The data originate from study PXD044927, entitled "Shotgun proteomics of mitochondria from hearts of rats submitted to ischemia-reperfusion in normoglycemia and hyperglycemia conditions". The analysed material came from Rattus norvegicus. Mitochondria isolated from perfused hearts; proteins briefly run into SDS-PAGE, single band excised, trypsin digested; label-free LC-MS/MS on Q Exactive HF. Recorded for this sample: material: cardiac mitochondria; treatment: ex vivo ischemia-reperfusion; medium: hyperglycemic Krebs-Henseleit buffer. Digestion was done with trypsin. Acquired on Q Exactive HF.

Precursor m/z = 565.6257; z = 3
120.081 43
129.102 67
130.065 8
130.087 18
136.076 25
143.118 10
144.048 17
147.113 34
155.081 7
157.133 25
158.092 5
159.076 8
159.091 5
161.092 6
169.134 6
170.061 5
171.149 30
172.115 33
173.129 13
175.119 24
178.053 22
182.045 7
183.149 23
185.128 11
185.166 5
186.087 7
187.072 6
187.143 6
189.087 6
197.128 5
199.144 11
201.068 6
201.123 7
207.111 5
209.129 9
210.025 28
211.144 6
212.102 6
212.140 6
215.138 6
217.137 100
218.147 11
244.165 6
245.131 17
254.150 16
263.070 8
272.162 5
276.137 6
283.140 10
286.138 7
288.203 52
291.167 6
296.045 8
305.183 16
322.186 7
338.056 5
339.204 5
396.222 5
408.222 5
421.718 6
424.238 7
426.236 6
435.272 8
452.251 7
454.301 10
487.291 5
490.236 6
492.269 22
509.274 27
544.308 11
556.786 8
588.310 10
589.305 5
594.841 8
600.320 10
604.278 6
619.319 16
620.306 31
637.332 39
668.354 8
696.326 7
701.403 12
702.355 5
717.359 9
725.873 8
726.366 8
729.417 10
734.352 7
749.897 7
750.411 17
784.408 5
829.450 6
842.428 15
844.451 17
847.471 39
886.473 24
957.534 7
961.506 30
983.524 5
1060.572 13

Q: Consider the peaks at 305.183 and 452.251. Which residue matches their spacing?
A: Spacing 147.068 -> phenylalanine (F), residue mass 147.068.

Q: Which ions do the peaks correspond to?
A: {"147.113": "y1", "218.147": "y2", "305.183": "y3", "452.251": "y4", "509.274": "y5", "637.332": "y6", "750.411": "y7", "847.471": "y8", "424.238": "y8^2+", "961.506": "y9", "1060.572": "y10", "594.841": "y11^2+", "668.354": "y12^2+", "725.873": "y13^2+", "245.131": "b2", "734.352": "b6", "129.102": "y1-H2O", "130.087": "y1-NH3", "201.123": "y2-NH3", "619.319": "y6-H2O", "620.306": "y6-NH3", "829.450": "y8-H2O", "717.359": "y13-NH3^2+", "217.137": "a2", "339.204": "int PIQ", "396.222": "int PIQG", "490.236": "int DM[Oxidation]KV", "120.081": "imm. F"}

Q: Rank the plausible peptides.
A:
- MLDM[Oxidation]KVNPIQGFSAK, probability 99%

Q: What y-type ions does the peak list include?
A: y1, y2, y3, y4, y5, y6, y7, y8, y9, y10, y11, y12 and y13.

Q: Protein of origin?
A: Cytochrome c oxidase subunit 4 isoform 1, mitochondrial (Cox4i1, P10888), residues 145 to 159 (other genes whose proteins hold it: 1).

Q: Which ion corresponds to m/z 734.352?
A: The signal at m/z 734.352 corresponds to b6, namely the first 6 residues (MLDMKV), charge 1+.